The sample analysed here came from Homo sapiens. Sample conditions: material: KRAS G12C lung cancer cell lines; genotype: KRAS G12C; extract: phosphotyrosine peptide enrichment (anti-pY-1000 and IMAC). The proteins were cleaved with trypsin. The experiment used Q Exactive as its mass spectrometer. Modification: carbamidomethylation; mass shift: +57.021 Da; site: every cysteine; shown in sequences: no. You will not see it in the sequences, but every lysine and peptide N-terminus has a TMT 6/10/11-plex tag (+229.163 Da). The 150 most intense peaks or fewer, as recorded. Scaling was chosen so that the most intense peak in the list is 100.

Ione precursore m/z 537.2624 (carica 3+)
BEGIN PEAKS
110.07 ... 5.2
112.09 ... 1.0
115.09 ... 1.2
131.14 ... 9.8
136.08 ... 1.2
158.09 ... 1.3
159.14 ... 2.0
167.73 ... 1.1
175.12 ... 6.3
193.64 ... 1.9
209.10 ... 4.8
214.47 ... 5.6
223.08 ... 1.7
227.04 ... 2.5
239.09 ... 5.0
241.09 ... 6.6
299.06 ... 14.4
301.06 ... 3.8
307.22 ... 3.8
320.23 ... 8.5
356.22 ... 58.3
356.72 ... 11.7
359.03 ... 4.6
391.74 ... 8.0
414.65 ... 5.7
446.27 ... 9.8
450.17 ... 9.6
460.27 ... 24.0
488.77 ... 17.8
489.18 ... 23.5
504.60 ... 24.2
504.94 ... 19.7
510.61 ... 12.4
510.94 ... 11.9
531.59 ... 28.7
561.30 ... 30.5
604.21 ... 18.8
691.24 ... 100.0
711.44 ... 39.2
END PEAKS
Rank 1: RLPDAHSDY(+79.97)AR
Posterior probability: 99%
Also possible: none found
Mods: phosphorylation on Y9
Formula: C63[13C]4H106N20[15N]O23P
Bonds covered: 7 of 10
Protein: RNA-binding protein 14 (RBM14, Q96PK6)
Location: 637-647
Protein's organism: Homo sapiens
Order not fixed by the main ion series: L2-D4, Y9-A10
What each peak is:
691.24: y_5
356.22: b_4++
711.44: b_4
561.30: b_8++
531.59: p-NH3+++
504.60: p-H3PO4+++
460.27: b_6++
489.18: y_3
504.94: p-H3PO4+++ iso1
604.21: y_4
356.72: b_4++ iso1
131.14: reporter
450.17: y_7++
391.74: b_5++
175.12: y_1
414.65: y_6++
110.07: imm(H)
209.10: internal AH
193.64: b_1++
158.09: y_1-NH3
136.08: imm(Y)
112.09: imm(R-NH3)